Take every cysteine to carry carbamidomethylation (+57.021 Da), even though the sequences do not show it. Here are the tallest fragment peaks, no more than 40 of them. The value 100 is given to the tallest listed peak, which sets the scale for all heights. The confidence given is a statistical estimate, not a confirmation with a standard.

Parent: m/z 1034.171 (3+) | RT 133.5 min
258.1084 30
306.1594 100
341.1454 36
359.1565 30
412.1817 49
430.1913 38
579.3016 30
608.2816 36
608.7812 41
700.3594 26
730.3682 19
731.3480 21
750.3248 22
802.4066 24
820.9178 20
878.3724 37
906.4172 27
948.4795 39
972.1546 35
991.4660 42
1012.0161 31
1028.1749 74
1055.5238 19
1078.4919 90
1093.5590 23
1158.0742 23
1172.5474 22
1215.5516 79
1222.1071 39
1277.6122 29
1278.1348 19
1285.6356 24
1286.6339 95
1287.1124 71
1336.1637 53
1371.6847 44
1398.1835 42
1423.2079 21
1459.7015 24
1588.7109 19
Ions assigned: none
Peptide candidates: no reliable match

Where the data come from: The biological source of the sample is Cricetulus griseus. Recorded for this sample: strain: CHO-K1 (monoclonal antibody producing); material: cells; medium: SFM-II; treatment: 37 °C (no shift). Digestion protease: trypsin. For these measurements the instrument was Orbitrap Eclipse and fragmentation was done by HCD.